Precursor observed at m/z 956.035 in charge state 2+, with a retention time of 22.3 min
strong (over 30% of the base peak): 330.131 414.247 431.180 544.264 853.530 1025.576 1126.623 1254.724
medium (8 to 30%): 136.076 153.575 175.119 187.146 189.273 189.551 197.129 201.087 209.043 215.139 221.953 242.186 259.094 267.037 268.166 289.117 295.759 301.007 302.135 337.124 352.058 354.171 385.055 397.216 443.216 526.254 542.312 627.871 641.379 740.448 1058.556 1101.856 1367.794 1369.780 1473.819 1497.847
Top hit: LTAEEIKTGDIVVQPAAR
Posterior probability: 0.99
Mods: none
Elemental formula: C83H143N23O28
Theoretical neutral mass: 1910.0473 Da
Intensity explained: 81%
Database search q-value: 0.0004
Protein: Putative Heavy metal efflux system, membrane fusion protein (NITMOv2_2615, A0A0K2GDK0)
Taxon: Nitrospira moscoviensis
Order not shown by the fragments: L1-T2, A3-E5, G9-D10, P15-A17
Peak labels:
- 175.119: y1
- 414.247: y4
- 542.312: y5
- 641.379: y6
- 740.448: y7
- 853.530: y8
- 1025.576: y10
- 1126.623: y11
- 1254.724: y12
- 627.871: y12 2+
- 1367.794: y13
- 215.139: b2
- 544.264: b5
- 1058.556: b10
- 1369.780: b13
- 1497.847: b14
- 397.216: y4-NH3
- 197.129: b2-H2O
- 268.166: b3-H2O
- 526.254: b5-H2O
- 187.146: a2
- 201.087: internal AE
- 242.186: internal IK
- 259.094: internal EE
- 302.135: internal TAE
- 330.131: internal AEE
- 431.180: internal TAEE
- 443.216: internal AEEI

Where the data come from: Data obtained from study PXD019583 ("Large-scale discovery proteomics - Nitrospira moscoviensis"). Derived from Nitrospira moscoviensis. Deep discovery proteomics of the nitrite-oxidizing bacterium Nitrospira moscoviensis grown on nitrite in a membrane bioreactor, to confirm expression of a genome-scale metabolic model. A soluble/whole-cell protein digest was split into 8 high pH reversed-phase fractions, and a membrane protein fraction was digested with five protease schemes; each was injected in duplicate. Sample conditions: strain: M-1; genome: NZ_CP011801.1; material: cells; medium: NOB mineral salts medium with nitrite; setting: membrane bioreactor, steady state; extract: membrane protein fraction (DDM solubilised). enzyme=trypsin. Source instrument: Q Exactive.